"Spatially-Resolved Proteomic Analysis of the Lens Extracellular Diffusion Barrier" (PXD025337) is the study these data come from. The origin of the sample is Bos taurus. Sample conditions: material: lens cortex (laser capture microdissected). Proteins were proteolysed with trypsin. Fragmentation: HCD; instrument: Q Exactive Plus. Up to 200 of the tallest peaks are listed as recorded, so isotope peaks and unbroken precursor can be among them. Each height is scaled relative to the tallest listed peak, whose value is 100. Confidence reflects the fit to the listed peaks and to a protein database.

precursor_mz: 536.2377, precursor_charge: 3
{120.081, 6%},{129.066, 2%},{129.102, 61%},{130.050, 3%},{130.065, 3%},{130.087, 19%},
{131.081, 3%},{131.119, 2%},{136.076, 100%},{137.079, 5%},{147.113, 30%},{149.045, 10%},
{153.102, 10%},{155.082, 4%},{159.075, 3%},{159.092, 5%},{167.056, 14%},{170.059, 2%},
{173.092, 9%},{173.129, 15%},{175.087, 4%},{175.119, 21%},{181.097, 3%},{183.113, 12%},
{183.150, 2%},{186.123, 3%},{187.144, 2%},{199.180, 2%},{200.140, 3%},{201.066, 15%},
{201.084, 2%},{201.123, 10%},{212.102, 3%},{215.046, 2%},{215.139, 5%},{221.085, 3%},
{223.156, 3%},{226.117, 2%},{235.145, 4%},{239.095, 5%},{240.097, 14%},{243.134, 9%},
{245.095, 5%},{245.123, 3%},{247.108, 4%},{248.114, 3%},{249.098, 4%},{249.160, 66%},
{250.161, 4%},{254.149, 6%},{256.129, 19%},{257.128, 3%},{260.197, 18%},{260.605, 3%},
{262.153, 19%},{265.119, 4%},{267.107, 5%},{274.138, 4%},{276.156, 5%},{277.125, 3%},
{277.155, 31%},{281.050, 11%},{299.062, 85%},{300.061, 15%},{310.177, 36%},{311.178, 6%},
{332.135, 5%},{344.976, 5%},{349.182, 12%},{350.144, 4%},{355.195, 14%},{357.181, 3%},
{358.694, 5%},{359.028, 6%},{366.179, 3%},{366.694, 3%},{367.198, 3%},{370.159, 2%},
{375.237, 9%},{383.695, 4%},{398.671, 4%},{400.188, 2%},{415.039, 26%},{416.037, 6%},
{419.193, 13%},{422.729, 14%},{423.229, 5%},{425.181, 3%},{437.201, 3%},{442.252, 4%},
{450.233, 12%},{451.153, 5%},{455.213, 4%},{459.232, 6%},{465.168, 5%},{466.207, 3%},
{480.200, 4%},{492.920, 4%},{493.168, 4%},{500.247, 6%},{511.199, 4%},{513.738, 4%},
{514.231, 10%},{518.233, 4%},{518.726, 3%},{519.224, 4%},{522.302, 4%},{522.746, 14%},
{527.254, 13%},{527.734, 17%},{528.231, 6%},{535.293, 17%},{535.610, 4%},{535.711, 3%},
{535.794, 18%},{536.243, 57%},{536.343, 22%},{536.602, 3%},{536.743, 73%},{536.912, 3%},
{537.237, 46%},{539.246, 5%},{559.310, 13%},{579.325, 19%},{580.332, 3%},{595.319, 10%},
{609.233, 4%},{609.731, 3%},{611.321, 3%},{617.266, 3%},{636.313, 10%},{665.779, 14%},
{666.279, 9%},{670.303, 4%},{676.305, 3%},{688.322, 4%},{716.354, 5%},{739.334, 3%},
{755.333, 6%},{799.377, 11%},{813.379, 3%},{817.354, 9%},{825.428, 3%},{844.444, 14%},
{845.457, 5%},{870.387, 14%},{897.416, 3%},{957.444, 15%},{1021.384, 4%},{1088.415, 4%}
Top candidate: YILEC[Carbamidomethyl]DHHGGDYK, probability 0.99
Monoisotopic mass: 1605.6882 Da
Precursor error: +1.9 ppm
Backbone bonds with an ion: 7 of 12
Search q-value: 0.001
From protein: Beta-crystallin A3 (CRYBA1, P11843)
Protein positions: 181-193
Assigned peaks: 129.102 [y1-H2O], 130.087 [y1-NH3], 136.076 [immonium Y], 137.079 [immonium Y isotope], 147.113 [y1], 249.160 [a2], 250.161 [a2 isotope], 277.155 [b2], 310.177 [y2], 311.178 [y2 isotope], 398.671 [y7-NH3++], 466.207 [b7++], 539.246 [y5], 609.233 [y10++], 609.731 [y10++ isotope], 665.779 [y11++], 666.279 [y11++ isotope], 676.305 [y6], 1088.415 [y9]